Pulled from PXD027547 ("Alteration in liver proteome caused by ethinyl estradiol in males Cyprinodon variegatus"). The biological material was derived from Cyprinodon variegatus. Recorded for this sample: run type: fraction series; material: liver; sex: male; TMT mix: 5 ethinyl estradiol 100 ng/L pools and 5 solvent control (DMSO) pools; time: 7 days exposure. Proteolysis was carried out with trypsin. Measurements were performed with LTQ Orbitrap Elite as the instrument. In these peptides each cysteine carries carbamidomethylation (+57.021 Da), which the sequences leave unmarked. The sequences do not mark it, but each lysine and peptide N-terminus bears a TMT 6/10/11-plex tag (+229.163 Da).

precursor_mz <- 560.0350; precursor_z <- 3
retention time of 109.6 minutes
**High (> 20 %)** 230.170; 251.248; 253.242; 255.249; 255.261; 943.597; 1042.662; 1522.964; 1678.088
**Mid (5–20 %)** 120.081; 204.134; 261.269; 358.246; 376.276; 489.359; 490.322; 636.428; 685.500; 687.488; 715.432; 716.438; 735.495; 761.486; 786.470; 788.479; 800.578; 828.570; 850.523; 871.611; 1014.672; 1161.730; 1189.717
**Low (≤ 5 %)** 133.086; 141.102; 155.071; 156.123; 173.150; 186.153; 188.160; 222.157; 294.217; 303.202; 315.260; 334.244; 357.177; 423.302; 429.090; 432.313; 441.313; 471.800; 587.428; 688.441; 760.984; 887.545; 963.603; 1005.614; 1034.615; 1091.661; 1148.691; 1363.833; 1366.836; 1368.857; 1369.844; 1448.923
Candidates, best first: {"KQIDFVLK": 0.60, "KQIDVFLK": 0.35}
Two adjacent residues could be the other way round.
Neutral mass: 1677.083 Da
Annotation for the leading candidate: 120.081 [Imm-F]; 230.170 [whole tag]; 294.217 [b1^2+]; 357.177 [int. QID]; 358.246 [b2^2+]; 376.276 [y1]; 489.359 [y2]; 587.428 [b1]; 687.488 [a2]; 735.495 [y4]; 800.578 [a3]; 828.570 [b3]; 850.523 [y5]; 943.597 [b4]; 963.603 [y6]; 1091.661 [y7]; 1678.088 [precursor]